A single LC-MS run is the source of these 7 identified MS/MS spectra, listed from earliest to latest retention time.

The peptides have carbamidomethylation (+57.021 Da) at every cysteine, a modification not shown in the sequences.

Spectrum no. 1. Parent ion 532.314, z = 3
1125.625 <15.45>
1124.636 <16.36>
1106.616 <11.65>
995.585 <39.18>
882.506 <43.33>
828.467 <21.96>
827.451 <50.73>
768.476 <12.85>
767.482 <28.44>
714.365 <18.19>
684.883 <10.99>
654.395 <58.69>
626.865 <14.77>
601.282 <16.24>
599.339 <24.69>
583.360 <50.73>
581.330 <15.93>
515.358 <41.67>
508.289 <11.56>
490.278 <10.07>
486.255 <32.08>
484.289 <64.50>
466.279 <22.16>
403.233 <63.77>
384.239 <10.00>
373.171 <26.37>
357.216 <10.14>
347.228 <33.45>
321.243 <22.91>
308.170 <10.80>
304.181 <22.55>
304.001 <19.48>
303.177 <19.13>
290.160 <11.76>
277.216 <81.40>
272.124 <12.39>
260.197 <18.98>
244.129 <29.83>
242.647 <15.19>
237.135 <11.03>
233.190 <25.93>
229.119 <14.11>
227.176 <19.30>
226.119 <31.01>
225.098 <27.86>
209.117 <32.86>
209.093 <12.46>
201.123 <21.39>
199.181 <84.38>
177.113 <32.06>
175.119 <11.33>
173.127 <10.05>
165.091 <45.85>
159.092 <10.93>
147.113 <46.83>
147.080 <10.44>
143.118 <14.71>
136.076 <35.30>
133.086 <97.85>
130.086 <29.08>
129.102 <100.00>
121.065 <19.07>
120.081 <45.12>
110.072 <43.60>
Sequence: LLDKEIDLAVHSLK with an M+1 precursor, confident
Protein: Porphobilinogen deaminase (hemC, A0AAI8MMN7)
Protein's organism: Helicobacter cinaedi
Peak identities:
m/z 110.072: imm H
m/z 129.102: y(1)-H2O
m/z 130.086: y(1)-NH3
m/z 147.113: y(1)
m/z 199.181: a(2)
m/z 227.176: b(2)
m/z 242.647: y(4)++
m/z 260.197: y(2)
m/z 308.170: int. AVH
m/z 347.228: y(3)
m/z 357.216: int. LDK
m/z 373.171: int. DKE
m/z 384.239: y(7)++
m/z 466.279: y(4)-H2O
m/z 484.289: y(4)
m/z 486.255: int. LDKE
m/z 581.330: b(5)-H2O
m/z 583.360: y(5)
m/z 599.339: b(5)
m/z 626.865: y(11)++
m/z 654.395: y(6)
m/z 767.482: y(7)
m/z 827.451: b(7)
m/z 882.506: y(8)
m/z 995.585: y(9)
m/z 1106.616: y(10)-H2O
m/z 1124.636: y(10)

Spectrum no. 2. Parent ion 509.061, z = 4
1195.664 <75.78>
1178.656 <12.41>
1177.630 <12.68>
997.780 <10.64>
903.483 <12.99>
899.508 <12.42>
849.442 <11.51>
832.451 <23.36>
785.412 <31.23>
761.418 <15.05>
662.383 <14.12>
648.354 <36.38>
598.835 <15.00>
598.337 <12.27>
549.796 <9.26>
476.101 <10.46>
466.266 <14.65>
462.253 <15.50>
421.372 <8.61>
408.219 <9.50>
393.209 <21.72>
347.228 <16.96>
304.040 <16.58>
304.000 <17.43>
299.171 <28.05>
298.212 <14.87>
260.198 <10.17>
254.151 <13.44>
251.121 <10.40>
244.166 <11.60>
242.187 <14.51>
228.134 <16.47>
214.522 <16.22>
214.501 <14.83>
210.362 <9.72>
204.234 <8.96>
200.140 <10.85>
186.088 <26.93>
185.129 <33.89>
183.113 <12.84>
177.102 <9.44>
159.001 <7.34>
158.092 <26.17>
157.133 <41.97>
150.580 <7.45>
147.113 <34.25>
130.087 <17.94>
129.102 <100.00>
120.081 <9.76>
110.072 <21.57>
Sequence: INALLALKPSLIHSVDSLK with an M+1 precursor, confident
Peak identities:
m/z 110.072: imm H
m/z 129.102: y(1)-H2O
m/z 130.087: y(1)-NH3
m/z 147.113: y(1)
m/z 200.140: a(2)
m/z 228.134: b(2)
m/z 242.187: y(2)-H2O
m/z 260.198: y(2)
m/z 298.212: int. ALL
m/z 299.171: b(3)
m/z 347.228: y(3)
m/z 393.209: y(7)++
m/z 462.253: y(4)
m/z 598.337: y(11)++
m/z 598.835: y(11)++ isotope
m/z 648.354: y(6)
m/z 662.383: y(12)++
m/z 785.412: y(7)
m/z 1195.664: y(11)

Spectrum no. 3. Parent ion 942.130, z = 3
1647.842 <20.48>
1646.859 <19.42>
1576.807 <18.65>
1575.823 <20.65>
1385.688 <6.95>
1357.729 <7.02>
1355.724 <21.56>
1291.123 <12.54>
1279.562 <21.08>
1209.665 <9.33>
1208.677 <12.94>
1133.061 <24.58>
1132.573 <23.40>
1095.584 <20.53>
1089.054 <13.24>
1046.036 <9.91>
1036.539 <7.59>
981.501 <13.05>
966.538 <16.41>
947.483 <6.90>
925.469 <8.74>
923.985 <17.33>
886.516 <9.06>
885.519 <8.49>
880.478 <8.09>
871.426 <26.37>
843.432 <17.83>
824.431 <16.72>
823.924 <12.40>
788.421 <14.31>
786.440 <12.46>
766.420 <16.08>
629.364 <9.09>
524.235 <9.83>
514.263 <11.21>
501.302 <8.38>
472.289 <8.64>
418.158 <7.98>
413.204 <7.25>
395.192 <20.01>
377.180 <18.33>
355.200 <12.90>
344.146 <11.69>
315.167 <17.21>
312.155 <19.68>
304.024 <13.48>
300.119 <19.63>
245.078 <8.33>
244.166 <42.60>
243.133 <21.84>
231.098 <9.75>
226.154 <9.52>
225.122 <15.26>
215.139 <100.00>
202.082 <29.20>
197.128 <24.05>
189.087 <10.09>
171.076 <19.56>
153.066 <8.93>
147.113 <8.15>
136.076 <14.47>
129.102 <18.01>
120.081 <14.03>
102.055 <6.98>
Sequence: EISTESSQDSIAGYFLESLHQKEPK with an M+1 precursor, confident
Protein: Citrate synthase (prpC, A0AAI8MNJ9)
Protein's organism: Helicobacter cinaedi
Peak identities:
m/z 102.055: a(1)
m/z 120.081: imm F
m/z 129.102: y(1)-H2O
m/z 136.076: imm Y
m/z 147.113: y(1)
m/z 171.076: int. ST-H2O
m/z 189.087: int. ST
m/z 215.139: a(2)
m/z 225.122: b(2)-H2O
m/z 226.154: y(2)-H2O
m/z 231.098: int. TE
m/z 243.133: b(2)
m/z 244.166: y(2)
m/z 312.155: b(3)-H2O
m/z 355.200: y(3)-H2O
m/z 413.204: b(4)-H2O
m/z 418.158: int. SSQD
m/z 501.302: y(4)
m/z 629.364: y(5)
m/z 766.420: y(6)
m/z 788.421: y(13)++
m/z 823.924: y(14)++
m/z 824.431: y(14)++ isotope
m/z 880.478: y(15)++
m/z 923.985: y(16)++
m/z 966.538: y(8)
m/z 981.501: y(17)++
m/z 1036.539: y(18)-H2O++
m/z 1089.054: y(19)++
m/z 1095.584: y(9)
m/z 1132.573: y(20)++
m/z 1208.677: y(10)
m/z 1291.123: y(23)++
m/z 1355.724: y(11)
m/z 1575.823: y(13)
m/z 1646.859: y(14)

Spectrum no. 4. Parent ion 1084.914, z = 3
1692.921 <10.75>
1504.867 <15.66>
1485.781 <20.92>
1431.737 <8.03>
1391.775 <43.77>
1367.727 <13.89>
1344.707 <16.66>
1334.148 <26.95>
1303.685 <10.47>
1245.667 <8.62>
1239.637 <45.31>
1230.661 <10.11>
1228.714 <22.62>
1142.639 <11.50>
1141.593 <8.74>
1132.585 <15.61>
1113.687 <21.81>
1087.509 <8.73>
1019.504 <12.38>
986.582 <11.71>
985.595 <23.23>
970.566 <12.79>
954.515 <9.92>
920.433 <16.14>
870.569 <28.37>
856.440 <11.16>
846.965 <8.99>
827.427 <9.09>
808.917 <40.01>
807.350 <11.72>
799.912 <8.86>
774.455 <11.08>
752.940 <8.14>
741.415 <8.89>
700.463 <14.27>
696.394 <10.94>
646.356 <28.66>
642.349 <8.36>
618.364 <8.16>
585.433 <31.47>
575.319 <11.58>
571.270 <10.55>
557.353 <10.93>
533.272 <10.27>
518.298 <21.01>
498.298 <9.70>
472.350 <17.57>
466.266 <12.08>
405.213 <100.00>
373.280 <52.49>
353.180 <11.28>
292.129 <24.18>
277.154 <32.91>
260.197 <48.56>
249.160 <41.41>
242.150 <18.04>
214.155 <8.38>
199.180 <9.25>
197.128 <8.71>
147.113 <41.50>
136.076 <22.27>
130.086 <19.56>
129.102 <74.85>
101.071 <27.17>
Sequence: LYQLGAKPVTASDSQGMIYDKDGIDLVLLK with an M+1 precursor, confident
Protein: Glutamate dehydrogenase (gdhA, A0AAI8MPV1)
Protein's organism: Helicobacter cinaedi
Peak identities:
m/z 101.071: imm Q
m/z 129.102: y(1)-H2O
m/z 130.086: y(1)-NH3
m/z 136.076: imm Y
m/z 147.113: y(1)
m/z 197.128: int. PV
m/z 214.155: int. QL-CO
m/z 242.150: int. QL
m/z 249.160: a(2)
m/z 260.197: y(2)
m/z 277.154: b(2)
m/z 292.129: int. YQ
m/z 373.280: y(3)
m/z 405.213: b(3)
m/z 472.350: y(4)
m/z 518.298: b(4)
m/z 557.353: y(10)++
m/z 571.270: int. PVTASD
m/z 575.319: b(5)
m/z 585.433: y(5)
m/z 618.364: a(6)
m/z 646.356: b(6)
m/z 696.394: y(12)++
m/z 700.463: y(6)
m/z 752.940: y(13)++
m/z 774.455: b(7)
m/z 799.912: b(16)-H2O++
m/z 808.917: b(16)++
m/z 846.965: y(15)++
m/z 870.569: y(8)
m/z 954.515: y(17)++
m/z 970.566: b(9)
m/z 985.595: y(9)
m/z 1113.687: y(10)
m/z 1132.585: y(21)-H2O++
m/z 1141.593: y(21)++
m/z 1142.639: b(11)
m/z 1228.714: y(11)
m/z 1239.637: y(23)++
m/z 1303.685: y(24)++
m/z 1334.148: b(25)++
m/z 1344.707: b(13)
m/z 1367.727: y(26)++
m/z 1391.775: y(12)
m/z 1431.737: b(14)
m/z 1504.867: y(13)
m/z 1692.921: y(15)

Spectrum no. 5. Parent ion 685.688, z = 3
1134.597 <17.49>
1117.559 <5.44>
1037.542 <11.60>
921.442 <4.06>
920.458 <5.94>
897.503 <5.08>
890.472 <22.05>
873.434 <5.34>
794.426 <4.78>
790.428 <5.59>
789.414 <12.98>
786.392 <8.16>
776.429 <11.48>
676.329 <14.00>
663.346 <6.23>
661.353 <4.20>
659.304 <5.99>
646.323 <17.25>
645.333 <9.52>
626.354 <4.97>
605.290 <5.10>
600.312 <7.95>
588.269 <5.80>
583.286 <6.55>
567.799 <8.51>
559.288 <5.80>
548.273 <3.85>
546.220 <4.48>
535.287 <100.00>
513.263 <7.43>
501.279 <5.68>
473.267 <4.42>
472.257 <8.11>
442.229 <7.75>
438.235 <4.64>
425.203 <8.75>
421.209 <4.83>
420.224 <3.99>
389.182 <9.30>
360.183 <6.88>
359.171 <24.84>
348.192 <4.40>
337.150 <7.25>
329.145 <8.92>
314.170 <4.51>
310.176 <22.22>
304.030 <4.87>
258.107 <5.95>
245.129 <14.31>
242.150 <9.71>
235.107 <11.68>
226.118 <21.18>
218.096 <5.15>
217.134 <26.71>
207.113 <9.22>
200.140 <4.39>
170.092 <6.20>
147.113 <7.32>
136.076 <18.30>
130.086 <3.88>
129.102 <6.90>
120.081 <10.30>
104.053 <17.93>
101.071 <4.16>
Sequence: YALQEALMPFNLQPQYK with an M+1 precursor, confident
Protein: Fumarate reductase flavoprotein subunit (frdA, A0AAI8MPC7)
Protein's organism: Helicobacter cinaedi
Peak identities:
m/z 101.071: imm Q
m/z 104.053: imm M
m/z 120.081: imm F
m/z 129.102: y(1)-H2O
m/z 130.086: y(1)-NH3
m/z 136.076: imm Y
m/z 147.113: y(1)
m/z 207.113: a(2)
m/z 217.134: int. PF-CO
m/z 226.118: int. QP
m/z 235.107: b(2)
m/z 242.150: int. LQ
m/z 245.129: int. PF
m/z 258.107: int. QE
m/z 310.176: y(2)
m/z 314.170: int. EAL
m/z 329.145: int. QEA
m/z 348.192: b(3)
m/z 359.171: int. PFN
m/z 389.182: int. PQY
m/z 420.224: y(3)-H2O
m/z 421.209: y(3)-NH3
m/z 438.235: y(3)
m/z 442.229: int. ALQE
m/z 472.257: int. PFNL
m/z 535.287: y(4)
m/z 559.288: y(9)-NH3++
m/z 567.799: y(9)++
m/z 588.269: b(5)-NH3
m/z 600.312: int. PFNLQ
m/z 605.290: b(5)
m/z 646.323: y(5)-NH3
m/z 659.304: b(6)-NH3
m/z 663.346: y(5)
m/z 676.329: b(6)
m/z 776.429: y(6)
m/z 789.414: b(7)
m/z 890.472: y(7)
m/z 920.458: b(8)
m/z 1037.542: y(8)
m/z 1117.559: y(9)-NH3
m/z 1134.597: y(9)

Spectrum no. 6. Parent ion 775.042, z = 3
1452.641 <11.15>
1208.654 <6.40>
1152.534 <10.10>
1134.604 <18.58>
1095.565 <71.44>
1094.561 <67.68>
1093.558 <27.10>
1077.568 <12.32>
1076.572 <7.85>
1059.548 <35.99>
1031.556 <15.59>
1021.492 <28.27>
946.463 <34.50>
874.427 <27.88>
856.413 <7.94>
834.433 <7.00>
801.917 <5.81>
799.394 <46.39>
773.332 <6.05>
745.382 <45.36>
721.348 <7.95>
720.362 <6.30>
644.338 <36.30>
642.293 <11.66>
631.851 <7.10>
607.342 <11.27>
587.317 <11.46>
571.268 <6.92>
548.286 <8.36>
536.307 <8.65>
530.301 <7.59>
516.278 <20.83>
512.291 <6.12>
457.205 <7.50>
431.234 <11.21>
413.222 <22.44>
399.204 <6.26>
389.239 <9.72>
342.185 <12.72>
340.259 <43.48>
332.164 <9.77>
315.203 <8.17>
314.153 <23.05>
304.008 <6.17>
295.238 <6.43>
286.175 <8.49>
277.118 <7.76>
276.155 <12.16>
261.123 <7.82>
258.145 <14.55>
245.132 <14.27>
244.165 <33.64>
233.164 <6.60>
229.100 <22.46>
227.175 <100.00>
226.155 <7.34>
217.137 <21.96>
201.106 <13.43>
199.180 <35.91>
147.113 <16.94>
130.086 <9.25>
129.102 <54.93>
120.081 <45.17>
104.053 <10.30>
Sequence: MLSVVPMLN(+0.98)GGAMFETGAGGSAPK, fairly confident
Peak identities:
m/z 104.053: imm M
m/z 120.081: imm F
m/z 129.102: y(1)-H2O
m/z 130.086: y(1)-NH3
m/z 147.113: y(1)
m/z 217.137: a(2)
m/z 226.155: y(2)-H2O
m/z 244.165: y(2)
m/z 245.132: b(2)
m/z 286.175: int. SVV
m/z 314.153: b(3)-H2O
m/z 315.203: y(3)
m/z 332.164: b(3)
m/z 342.185: int. PML
m/z 413.222: b(4)-H2O
m/z 431.234: b(4)
m/z 512.291: b(5)-H2O
m/z 516.278: y(6)
m/z 530.301: b(5)
m/z 587.317: y(7)
m/z 644.338: y(8)
m/z 745.382: y(9)
m/z 856.413: y(10)-H2O
m/z 874.427: y(10)
m/z 1021.492: y(11)
m/z 1152.534: y(12)
m/z 1452.641: y(16)

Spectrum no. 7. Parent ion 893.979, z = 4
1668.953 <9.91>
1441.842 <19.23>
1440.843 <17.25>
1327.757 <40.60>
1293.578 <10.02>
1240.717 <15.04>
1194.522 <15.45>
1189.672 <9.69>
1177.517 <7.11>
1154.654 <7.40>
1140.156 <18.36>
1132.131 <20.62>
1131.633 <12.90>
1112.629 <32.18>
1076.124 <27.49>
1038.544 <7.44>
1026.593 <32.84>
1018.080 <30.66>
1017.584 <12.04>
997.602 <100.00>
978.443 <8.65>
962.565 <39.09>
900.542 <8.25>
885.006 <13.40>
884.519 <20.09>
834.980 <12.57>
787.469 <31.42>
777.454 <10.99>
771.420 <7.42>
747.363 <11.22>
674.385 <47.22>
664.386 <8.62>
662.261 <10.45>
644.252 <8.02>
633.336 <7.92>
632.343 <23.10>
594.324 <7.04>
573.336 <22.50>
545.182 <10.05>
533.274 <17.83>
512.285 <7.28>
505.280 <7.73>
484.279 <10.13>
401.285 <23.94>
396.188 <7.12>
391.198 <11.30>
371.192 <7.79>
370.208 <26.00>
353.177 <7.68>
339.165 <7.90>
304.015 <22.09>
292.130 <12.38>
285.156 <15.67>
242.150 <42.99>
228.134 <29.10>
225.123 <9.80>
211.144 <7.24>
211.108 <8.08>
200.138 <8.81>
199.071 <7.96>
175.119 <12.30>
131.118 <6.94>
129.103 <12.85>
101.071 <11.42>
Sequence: LQQYVDSSGSEVQVQGVVDIISKDPLLTGDLLR with an M+1 precursor, confident
Peak identities:
m/z 101.071: imm Q
m/z 175.119: y(1)
m/z 200.138: int. VQ-CO
m/z 211.144: int. PL
m/z 225.123: b(2)-NH3
m/z 228.134: int. VQ
m/z 242.150: b(2)
m/z 285.156: int. VQG
m/z 292.130: int. QY
m/z 353.177: b(3)-NH3
m/z 370.208: b(3)
m/z 371.192: int. GVVD
m/z 391.198: int. QYV
m/z 401.285: y(3)
m/z 505.280: a(4)
m/z 533.274: b(4)
m/z 573.336: y(5)
m/z 632.343: b(5)
m/z 664.386: y(12)++
m/z 674.385: y(6)
m/z 747.363: b(6)
m/z 777.454: y(14)++
m/z 787.469: y(7)
m/z 834.980: y(15)++
m/z 884.519: y(16)++
m/z 900.542: y(8)
m/z 962.565: y(18)++
m/z 978.443: b(9)
m/z 997.602: y(9)
m/z 1017.584: y(19)-H2O++
m/z 1018.080: y(19)-NH3++
m/z 1026.593: y(19)++
m/z 1076.124: y(20)++
m/z 1112.629: y(10)
m/z 1131.633: y(21)-NH3++
m/z 1132.131: y(21)-NH3++ isotope
m/z 1140.156: y(21)++
m/z 1177.517: b(11)-NH3
m/z 1189.672: y(22)++
m/z 1194.522: b(11)
m/z 1240.717: y(11)
m/z 1293.578: b(12)
m/z 1327.757: y(12)
m/z 1440.843: y(13)
m/z 1441.842: y(13) isotope
m/z 1668.953: y(15)

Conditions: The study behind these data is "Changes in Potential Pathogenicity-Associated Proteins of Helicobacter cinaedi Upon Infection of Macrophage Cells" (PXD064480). Sample from Helicobacter cinaedi CCUG 18818 = ATCC BAA-847. Conditions of this sample: strain: ATCC BAA-847. The enzyme used for digestion was trypsin. The instrument in this experiment was Q Exactive HF.